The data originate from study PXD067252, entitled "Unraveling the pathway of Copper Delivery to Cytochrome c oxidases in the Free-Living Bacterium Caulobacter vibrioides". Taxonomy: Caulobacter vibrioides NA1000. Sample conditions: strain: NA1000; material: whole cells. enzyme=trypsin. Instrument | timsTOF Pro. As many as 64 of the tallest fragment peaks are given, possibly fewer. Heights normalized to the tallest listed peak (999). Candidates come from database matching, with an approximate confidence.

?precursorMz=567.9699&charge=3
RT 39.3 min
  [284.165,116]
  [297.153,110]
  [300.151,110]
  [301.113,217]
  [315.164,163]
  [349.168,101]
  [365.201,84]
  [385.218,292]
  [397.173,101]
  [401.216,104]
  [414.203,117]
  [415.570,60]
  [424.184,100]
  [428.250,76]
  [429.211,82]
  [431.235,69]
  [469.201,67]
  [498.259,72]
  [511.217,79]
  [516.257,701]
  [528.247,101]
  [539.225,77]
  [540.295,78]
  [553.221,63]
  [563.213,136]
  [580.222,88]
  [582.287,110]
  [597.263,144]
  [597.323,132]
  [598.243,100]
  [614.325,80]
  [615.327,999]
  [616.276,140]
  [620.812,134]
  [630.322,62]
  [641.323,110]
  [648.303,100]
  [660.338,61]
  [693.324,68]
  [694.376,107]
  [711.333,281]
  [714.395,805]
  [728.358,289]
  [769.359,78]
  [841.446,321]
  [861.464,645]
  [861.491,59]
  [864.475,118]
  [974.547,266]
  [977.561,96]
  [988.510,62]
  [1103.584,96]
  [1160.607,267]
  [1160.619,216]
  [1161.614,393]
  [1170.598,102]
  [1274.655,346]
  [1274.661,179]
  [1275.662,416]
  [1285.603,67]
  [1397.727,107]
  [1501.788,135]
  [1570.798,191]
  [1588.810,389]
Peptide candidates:
  ISNINGELFVVMTHK (99%)
Chemical formula: C76H124N20O22S; Monoisotopic mass: 1700.8920 Da; Share of listed intensity explained: 65%; Backbone bonds with an ion: 12 of 14; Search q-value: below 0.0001; From protein: Chemoreceptor McpA (mcpA, Q00986); Neutral mass: 1700.888 Da
Fragment assignments:
615.327 y(5)
714.395 y(6)
516.257 y(4)
861.464 y(7)
1275.662 y(11) 13C
1588.810 y(14)
1274.655 y(11)
841.446 b(8)
385.218 y(3)
728.358 b(7)
711.333 b(7)-NH3
974.547 y(8)
301.113 NGE internal
1160.619 y(10)
1570.798 y(14)-H2O
315.164 b(3)
1501.788 y(13)
597.323 y(5)-H2O
297.153 b(3)-H2O
582.287 b(6)-NH3
694.376 y(12) 2+
1103.584 y(9)
429.211 SNIN internal
428.250 b(4)
431.235 y(7) 2+
988.510 b(9)